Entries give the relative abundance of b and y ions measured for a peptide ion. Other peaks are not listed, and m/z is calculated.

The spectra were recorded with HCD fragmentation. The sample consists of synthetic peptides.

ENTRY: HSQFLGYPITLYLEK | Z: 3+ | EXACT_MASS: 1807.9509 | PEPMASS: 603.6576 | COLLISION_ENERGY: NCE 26
|Peak m/z|Int.|Annotation|
|:-:|:-:|:-:|
|147.113|3|y1|
|225.098|1|b2|
|250.616|1|b4++|
|276.155|3|y2|
|307.158|6|b5++|
|335.669|10|b6++|
|353.157|4|b3|
|383.721|1|y6++|
|389.239|4|y3|
|417.201|7|b7++|
|465.727|5|b8++|
|488.789|100|y8++|
|500.225|18|b4|
|552.303|10|y4|
|570.321|6|y9++|
|572.793|1|b10++|
|613.309|11|b5|
|665.387|10|y5|
|670.331|93|b6|
|766.435|60|y6|
|833.394|66|b7|
|879.519|20|y7|
|976.571|74|y8|
|1043.531|2|b9|
|1139.635|1|y9|
|1196.656|5|y10|
//

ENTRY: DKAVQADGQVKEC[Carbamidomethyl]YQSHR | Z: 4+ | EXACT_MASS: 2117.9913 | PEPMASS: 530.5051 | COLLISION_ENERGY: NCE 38
|Peak m/z|Int.|Annotation|
|:-:|:-:|:-:|
|156.593|4|y2++|
|175.119|78|y1|
|200.109|7|y3++|
|244.129|29|b2|
|264.138|3|y4++|
|271.650|14|b5++|
|312.178|27|y2|
|315.166|38|b3|
|399.210|100|y3|
|414.235|50|b4|
|425.685|5|y6++|
|464.554|3|y11+++|
|527.268|47|y4|
|542.293|22|b5|
|554.254|45|y8++|
|603.788|30|y9++|
|613.330|9|b6|
|667.817|3|y10++|
|690.332|26|y5|
|696.328|35|y11++|
|728.357|8|b7|
|753.841|23|y12++|
|789.360|25|y13++|
|850.362|38|y6|
|853.389|11|y14++|
|913.437|3|b9|
|1012.506|3|b10|
|1107.500|26|y8|
|1206.568|10|y9|
//

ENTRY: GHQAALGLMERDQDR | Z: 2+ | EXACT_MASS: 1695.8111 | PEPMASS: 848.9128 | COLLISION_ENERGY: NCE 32
|Peak m/z|Int.|Annotation|
|:-:|:-:|:-:|
|175.119|100|y1|
|195.088|45|b2|
|323.146|38|b3|
|394.183|23|b4|
|418.204|67|y3|
|465.220|27|b5|
|533.231|7|y4|
|578.305|24|b6|
|635.326|6|b7|
|689.333|6|y5|
|748.410|6|b8|
|751.873|17|y13++|
|1008.493|7|b10|
|1279.621|54|b12|
|1522.707|43|b14|
//

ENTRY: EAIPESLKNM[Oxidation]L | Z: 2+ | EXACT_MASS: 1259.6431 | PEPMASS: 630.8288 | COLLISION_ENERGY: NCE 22
|Peak m/z|Int.|Annotation|
|:-:|:-:|:-:|
|132.102|1|y1|
|201.087|30|b2|
|279.137|1|y2|
|314.171|27|b3|
|393.180|1|y3|
|411.224|1|b4|
|474.247|100|y8++|
|491.764|1|b9++|
|521.275|3|y4|
|530.789|14|y9++|
|540.266|1|b5|
|565.282|5|b10++|
|627.298|1|b6|
|634.359|2|y5|
|721.391|5|y6|
|740.383|1|b7|
|850.434|2|y7|
|947.487|96|y8|
|982.520|1|b9|
|1060.571|1|y9|
//

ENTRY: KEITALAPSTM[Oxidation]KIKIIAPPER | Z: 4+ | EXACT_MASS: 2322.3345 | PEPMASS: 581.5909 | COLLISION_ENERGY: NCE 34
|Peak m/z|Int.|Annotation|
|:-:|:-:|:-:|
|175.119|30|y1|
|249.637|33|y4++|
|258.145|9|b2|
|285.156|3|y5++|
|304.162|1|y2|
|328.703|2|b6++|
|364.221|1|b7++|
|371.229|12|b3|
|401.214|22|y3|
|462.287|2|y8++|
|472.277|5|b4|
|498.267|100|y4|
|510.297|2|b14+++|
|518.829|2|y9++|
|532.976|24|y14+++|
|543.314|72|b5|
|556.655|2|y15+++|
|569.304|64|y5|
|656.394|56|y11++|
|656.398|56|b6|
|682.388|42|y6|
|689.406|1|y19+++|
|700.895|2|b13++|
|706.918|6|y12++|
|727.435|28|b7|
|750.434|11|y13++|
|764.942|1|b14++|
|795.472|18|y7|
|798.961|42|y14++|
|834.479|7|y15++|
|891.021|1|y16++|
|923.567|16|y8|
|1036.651|10|y9|
|1164.746|2|y10|
//

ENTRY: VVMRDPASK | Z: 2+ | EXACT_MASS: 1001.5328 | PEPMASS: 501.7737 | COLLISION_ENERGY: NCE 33
|Peak m/z|Int.|Annotation|
|:-:|:-:|:-:|
|147.113|36|y1|
|199.144|6|b2|
|234.145|31|y2|
|402.235|53|y4|
|601.313|100|b5|
|769.403|27|b7|
|804.403|21|y7|
|856.435|11|b8|
|903.472|11|y8|
//

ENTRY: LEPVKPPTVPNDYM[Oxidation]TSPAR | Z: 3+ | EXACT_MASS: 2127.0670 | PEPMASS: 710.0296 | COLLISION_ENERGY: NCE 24
|Peak m/z|Int.|Annotation|
|:-:|:-:|:-:|
|175.119|2|y1|
|243.134|47|b2|
|339.666|1|y6++|
|340.187|1|b3|
|343.209|5|y3|
|421.197|3|y7++|
|430.241|4|y4|
|439.255|2|b4|
|531.289|10|y5|
|584.259|100|y10++|
|633.793|2|y11++|
|678.324|11|y6|
|781.369|39|y14++|
|841.387|8|y7|
|845.417|12|y15++|
|862.503|2|b8|
|894.951|2|y16++|
|943.477|100|y17++|
|956.414|5|y8|
|961.572|21|b9|
|1070.457|4|y9|
|1167.510|16|y10|
|1561.732|4|y14|
//

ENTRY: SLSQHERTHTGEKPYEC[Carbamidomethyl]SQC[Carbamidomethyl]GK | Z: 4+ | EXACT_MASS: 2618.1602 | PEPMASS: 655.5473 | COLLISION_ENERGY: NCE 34
|Peak m/z|Int.|Annotation|
|:-:|:-:|:-:|
|147.113|13|y1|
|201.123|23|b2|
|204.134|17|y2|
|288.155|9|b3|
|364.165|24|y3|
|538.765|17|b9++|
|564.726|34|y9++|
|579.255|19|y5|
|628.774|18|y10++|
|646.625|17|y16+++|
|682.315|18|b6|
|682.321|18|b12++|
|689.639|16|y17+++|
|721.806|10|y12++|
|735.325|37|y18+++|
|739.286|33|y6|
|746.369|25|b13++|
|772.329|32|y13++|
|807.022|100|y20+++|
|868.329|21|y7|
|1128.445|29|y9|
//

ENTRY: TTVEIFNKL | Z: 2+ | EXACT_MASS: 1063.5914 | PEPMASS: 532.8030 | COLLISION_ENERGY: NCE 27
|Peak m/z|Int.|Annotation|
|:-:|:-:|:-:|
|132.102|12|y1|
|203.103|59|b2|
|260.197|13|y2|
|261.158|2|y4++|
|302.171|7|b3|
|374.240|15|y3|
|431.214|23|b4|
|431.755|10|y7++|
|467.256|3|b8++|
|482.279|5|y8++|
|521.308|37|y4|
|544.298|11|b5|
|634.392|44|y5|
|763.435|77|y6|
|805.409|3|b7|
|862.503|100|y7|
|933.504|6|b8|
|963.551|10|y8|
//